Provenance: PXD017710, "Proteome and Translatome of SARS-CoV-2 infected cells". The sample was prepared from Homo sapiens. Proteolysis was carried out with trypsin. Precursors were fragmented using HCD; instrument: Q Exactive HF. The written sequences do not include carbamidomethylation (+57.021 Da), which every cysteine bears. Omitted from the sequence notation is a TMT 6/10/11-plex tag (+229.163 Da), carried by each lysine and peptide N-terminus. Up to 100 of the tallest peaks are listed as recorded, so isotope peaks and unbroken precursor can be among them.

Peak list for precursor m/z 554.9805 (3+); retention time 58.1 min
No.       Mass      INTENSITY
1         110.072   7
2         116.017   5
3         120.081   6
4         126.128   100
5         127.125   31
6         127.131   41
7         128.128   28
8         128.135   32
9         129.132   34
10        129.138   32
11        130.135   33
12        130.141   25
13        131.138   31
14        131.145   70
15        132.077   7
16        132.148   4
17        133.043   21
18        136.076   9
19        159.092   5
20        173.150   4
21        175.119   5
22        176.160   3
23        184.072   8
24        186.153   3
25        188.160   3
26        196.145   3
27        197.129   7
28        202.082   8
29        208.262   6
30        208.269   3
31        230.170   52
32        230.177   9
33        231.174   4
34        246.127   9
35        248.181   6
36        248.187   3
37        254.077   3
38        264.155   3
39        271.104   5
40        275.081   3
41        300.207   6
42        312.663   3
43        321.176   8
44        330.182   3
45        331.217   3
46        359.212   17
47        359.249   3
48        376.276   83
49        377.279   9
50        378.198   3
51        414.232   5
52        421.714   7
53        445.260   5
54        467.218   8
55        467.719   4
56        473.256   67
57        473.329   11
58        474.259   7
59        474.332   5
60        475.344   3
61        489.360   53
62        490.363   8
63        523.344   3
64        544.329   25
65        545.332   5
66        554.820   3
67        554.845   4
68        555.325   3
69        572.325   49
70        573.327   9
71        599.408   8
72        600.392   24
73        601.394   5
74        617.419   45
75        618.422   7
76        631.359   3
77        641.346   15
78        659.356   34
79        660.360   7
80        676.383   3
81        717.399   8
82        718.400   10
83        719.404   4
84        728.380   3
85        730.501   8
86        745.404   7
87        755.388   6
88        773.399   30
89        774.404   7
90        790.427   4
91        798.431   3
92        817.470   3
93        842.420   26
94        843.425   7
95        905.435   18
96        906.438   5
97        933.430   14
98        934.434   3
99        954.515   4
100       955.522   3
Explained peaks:
376.28 → y1 +K
489.36 → y2 +L
617.42 → y3 +Q
730.50 → y4 +I
359.21 → b1 +E
473.26 → b2 +N
572.33 → b3 +V
659.36 → b4 +S
773.40 → b5 +N
933.43 → b6 +C
359.25 → y1-NH3
599.41 → y3-H2O
600.39 → y3-NH3
641.35 → b4-H2O
755.39 → b5-H2O
331.22 → a1
445.26 → a2
544.33 → a3
631.36 → a4
745.40 → a5
905.44 → a6
184.07 → internal-SN-H2O
202.08 → internal-SN
275.08 → internal-NC
133.04 → immonium C(cam)
230.17 → tag ion
126.13 → reporter ion
127.13 → reporter ion
127.13 → reporter ion
128.13 → reporter ion
128.14 → reporter ion
129.13 → reporter ion
129.14 → reporter ion
130.14 → reporter ion
130.14 → reporter ion
131.14 → reporter ion
131.15 → reporter ion
132.15 → reporter ion iso1
231.17 → tag ion iso1
377.28 → y1 iso1
474.26 → b2 iso1
490.36 → y2 iso1
545.33 → a3 iso1
573.33 → b3 iso1
601.39 → y3-NH3 iso1
618.42 → y3 iso1
660.36 → b4 iso1
774.40 → b5 iso1
906.44 → a6 iso1
934.43 → b6 iso1
Suggested sequence: ENVSNCIQLK
Match probability: 99%
Monoisotopic mass: 1661.9176 Da
Error: +1.2 ppm
Explained intensity: 81%
Taxon: Homo sapiens
Order not shown by the fragments: none